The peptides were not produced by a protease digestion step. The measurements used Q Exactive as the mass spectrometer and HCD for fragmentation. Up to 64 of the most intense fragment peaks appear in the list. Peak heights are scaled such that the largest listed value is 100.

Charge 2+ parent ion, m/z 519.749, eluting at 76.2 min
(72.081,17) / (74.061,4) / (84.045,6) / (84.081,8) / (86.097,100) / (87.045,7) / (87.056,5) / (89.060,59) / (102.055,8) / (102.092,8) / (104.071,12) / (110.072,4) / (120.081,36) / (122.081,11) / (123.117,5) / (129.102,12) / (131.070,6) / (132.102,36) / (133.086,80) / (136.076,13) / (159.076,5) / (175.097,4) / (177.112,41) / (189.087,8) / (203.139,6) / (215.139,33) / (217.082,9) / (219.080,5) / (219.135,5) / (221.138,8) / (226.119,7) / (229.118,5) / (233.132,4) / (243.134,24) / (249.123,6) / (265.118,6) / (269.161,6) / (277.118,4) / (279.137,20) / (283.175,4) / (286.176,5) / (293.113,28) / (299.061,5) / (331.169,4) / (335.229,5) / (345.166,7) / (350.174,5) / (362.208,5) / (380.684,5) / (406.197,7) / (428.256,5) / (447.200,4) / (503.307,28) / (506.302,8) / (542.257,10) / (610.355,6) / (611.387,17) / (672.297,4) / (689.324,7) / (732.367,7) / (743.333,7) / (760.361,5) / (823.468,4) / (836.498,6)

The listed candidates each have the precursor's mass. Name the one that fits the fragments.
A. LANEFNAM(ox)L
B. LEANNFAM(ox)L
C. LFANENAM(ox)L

Candidate B, LEANNFAM(ox)L. Matched b and y ions stand at 5 for A, 7 for B and 5 for C.

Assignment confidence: confident
Ion assignments: 84.045 (imm E-H2O) | 86.097 (imm L/I) | 87.056 (imm N) | 102.055 (imm E) | 120.081 (imm F) | 132.102 (y1) | 215.139 (a2) | 243.134 (b2) | 279.137 (y2) | 286.176 (a3) | 350.174 (y3) | 447.200 (int(ANNF)) | 542.257 (b5) | 672.297 (b6-NH3) | 689.324 (b6) | 732.367 (a7) | 743.333 (b7-NH3) | 760.361 (b7)